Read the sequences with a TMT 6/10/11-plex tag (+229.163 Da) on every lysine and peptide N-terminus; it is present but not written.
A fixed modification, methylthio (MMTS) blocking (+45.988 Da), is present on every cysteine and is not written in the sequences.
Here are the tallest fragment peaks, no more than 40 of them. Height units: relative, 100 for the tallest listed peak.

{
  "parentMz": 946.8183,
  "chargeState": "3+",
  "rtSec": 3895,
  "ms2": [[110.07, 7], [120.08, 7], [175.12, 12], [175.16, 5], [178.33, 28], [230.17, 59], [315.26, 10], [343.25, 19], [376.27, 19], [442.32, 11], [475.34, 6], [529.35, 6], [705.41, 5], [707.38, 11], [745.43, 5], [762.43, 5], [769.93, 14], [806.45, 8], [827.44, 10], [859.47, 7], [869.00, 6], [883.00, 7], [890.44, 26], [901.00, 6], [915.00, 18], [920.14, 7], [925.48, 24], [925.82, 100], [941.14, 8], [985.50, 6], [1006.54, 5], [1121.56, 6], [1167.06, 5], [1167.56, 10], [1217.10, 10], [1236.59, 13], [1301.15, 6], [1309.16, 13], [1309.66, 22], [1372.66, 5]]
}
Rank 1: LVSSENFDDYM[+15.9949]KEVGVGFATR 0.99
Formula: C120[13C]8H198N28[15N]2O40S | Calculated monoisotopic mass: 2837.4311 Da | Share of listed intensity explained: 38% | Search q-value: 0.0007 | From protein: Fatty acid-binding protein, adipocyte (Fabp4, P04117) | Residues: 11-31 | Species: Mus musculus
Matched peaks: intact tag (230.17), prec-CH4SO+++ (925.48), b1 (343.25), b9 (1236.59), y1 (175.12), b2 (442.32), y7 (707.38), a1 (315.26), y8 (806.45), prec-NH3+++ (941.14), b6 (859.47), immonium F (120.08), b3 (529.35), b8 (1121.56), b7 (1006.54), b5 (745.43)

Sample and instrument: organism=Mus musculus. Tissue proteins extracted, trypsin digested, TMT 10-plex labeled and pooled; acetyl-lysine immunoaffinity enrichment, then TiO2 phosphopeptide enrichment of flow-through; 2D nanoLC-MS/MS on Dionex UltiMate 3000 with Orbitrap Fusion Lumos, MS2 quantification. Conditions of this sample: strain: C57BL/6J; material: quadriceps muscle; extract: TiO2 phosphopeptide enrichment (acetyl-lysine flow-through); sex: female; mixed groups: young, aged, aged + Corylin, pooled reference. The proteins had been digested by trypsin. Run on Orbitrap Fusion Lumos.